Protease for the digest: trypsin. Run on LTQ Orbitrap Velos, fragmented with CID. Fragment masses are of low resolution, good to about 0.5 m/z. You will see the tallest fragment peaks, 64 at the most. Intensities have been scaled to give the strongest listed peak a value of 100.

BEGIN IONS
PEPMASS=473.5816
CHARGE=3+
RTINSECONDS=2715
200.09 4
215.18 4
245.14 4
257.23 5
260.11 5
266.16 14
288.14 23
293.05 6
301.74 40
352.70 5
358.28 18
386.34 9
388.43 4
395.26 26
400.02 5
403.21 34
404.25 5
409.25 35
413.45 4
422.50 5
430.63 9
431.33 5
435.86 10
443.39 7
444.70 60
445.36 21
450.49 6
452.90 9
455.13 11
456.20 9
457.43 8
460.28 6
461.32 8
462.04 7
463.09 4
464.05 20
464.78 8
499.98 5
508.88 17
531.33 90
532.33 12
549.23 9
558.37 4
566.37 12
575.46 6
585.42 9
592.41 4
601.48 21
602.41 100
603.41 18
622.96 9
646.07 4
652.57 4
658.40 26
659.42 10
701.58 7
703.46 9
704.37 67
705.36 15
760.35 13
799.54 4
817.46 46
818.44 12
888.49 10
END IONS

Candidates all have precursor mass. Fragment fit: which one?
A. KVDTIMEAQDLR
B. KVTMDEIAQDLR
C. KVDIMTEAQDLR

Answer: B

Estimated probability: 99%
Identified fragments: {"266.16": "y4++", "288.14": "y2 or b5++", "301.74": "y5++", "352.70": "b6++", "358.28": "y6++", "403.21": "y3", "404.25": "y3 M+1", "409.25": "b7++", "435.86": "b8-H2O++", "444.70": "b8++", "460.28": "b4", "508.88": "b9++", "531.33": "y4", "532.33": "y4 M+1", "566.37": "b10++", "575.46": "b5", "602.41": "y5", "603.41": "y5 M+1", "622.96": "b11++", "646.07": "y11++", "704.37": "b6", "705.36": "b6 M+1", "799.54": "b7-H2O", "817.46": "b7", "818.44": "b7 M+1", "888.49": "b8"}